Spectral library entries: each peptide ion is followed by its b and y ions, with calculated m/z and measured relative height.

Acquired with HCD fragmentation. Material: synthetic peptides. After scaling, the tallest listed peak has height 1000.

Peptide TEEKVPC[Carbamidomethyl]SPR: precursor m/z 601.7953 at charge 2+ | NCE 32
• 175.119 (10) [y1]
• 231.098 (150) [b2]
• 272.172 (20) [y2]
• 308.647 (20) [y5 2+]
• 359.204 (20) [y3]
• 360.140 (100) [b3]
• 422.229 (40) [y7 2+]
• 486.750 (70) [y8 2+]
• 488.235 (70) [b4]
• 519.234 (20) [y4]
• 551.271 (20) [y9 2+]
• 587.304 (230) [b5]
• 616.287 (1000) [y5]
• 715.356 (250) [y6]
• 843.451 (90) [y7]
• 972.493 (90) [y8]

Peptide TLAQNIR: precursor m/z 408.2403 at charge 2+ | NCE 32
• 175.119 (70) [y1]
• 215.139 (150) [b2]
• 288.203 (20) [y2]
• 402.246 (80) [y3]
• 530.305 (160) [y4]
• 601.342 (1000) [y5]
• 714.426 (50) [y6]

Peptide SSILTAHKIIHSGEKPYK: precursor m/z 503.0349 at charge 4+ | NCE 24
• 147.113 (10) [y1]
• 175.071 (110) [b2]
• 270.145 (60) [y7 3+]
• 288.155 (20) [b3]
• 404.714 (10) [y7 2+]
• 503.284 (1000) [y13 3+]
• 536.967 (120) [y14 3+]
• 574.661 (460) [y15 3+]
• 586.327 (10) [y10 2+]
• 612.356 (610) [y16 3+]
• 641.367 (180) [y17 3+]
• 650.375 (10) [y11 2+]
• 718.904 (10) [y12 2+]
• 804.946 (30) [y14 2+]
• 808.420 (20) [y7]

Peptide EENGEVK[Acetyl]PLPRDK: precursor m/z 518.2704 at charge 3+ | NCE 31
• 147.113 (40) [y1]
• 258.150 (40) [y4 2+]
• 259.092 (50) [b2]
• 363.219 (210) [y6 2+]
• 448.272 (320) [y7 2+]
• 497.806 (150) [y8 2+]
• 515.294 (300) [y4]
• 559.199 (40) [b5]
• 562.327 (40) [y9 2+]
• 590.838 (170) [y10 2+]
• 628.378 (40) [y5]
• 647.859 (160) [y11 2+]
• 658.268 (30) [b6]
• 725.430 (1000) [y6]
• 895.536 (100) [y7]
• 994.604 (40) [y8]

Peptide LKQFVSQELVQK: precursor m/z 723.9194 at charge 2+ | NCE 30
• 147.113 (430) [y1]
• 242.186 (960) [b2]
• 275.171 (500) [y2]
• 370.245 (680) [b3]
• 374.240 (240) [y3]
• 487.324 (240) [y4]
• 517.313 (180) [b4]
• 603.330 (40) [y10 2+]
• 616.366 (430) [y5]
• 667.377 (570) [y11 2+]
• 744.425 (150) [y6]
• 831.472 (1000) [b7]
• 930.525 (690) [y8]
• 1073.599 (190) [b9]
• 1077.594 (880) [y9]
• 1172.667 (350) [b10]
• 1205.652 (840) [y10]
• 1300.726 (60) [b11]

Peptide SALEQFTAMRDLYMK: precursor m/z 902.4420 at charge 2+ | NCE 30
• 147.113 (778) [y1]
• 159.076 (333) [b2]
• 272.160 (556) [b3]
• 278.153 (1000) [y2]
• 401.203 (333) [b4]
• 441.217 (444) [y3]
• 529.262 (222) [b5]
• 554.301 (333) [y4]
• 625.795 (222) [b11 2+]
• 702.344 (333) [y11 2+]
• 766.865 (444) [y12 2+]
• 823.407 (444) [y13 2+]
• 825.429 (222) [y6]
• 956.469 (222) [y7]
• 1027.506 (444) [y8]
• 1128.554 (778) [y9]
• 1250.583 (556) [b11]
• 1275.622 (667) [y10]
• 1363.667 (444) [b12]
• 1403.681 (333) [y11]
• 1526.731 (444) [b13]
• 1657.771 (111) [b14]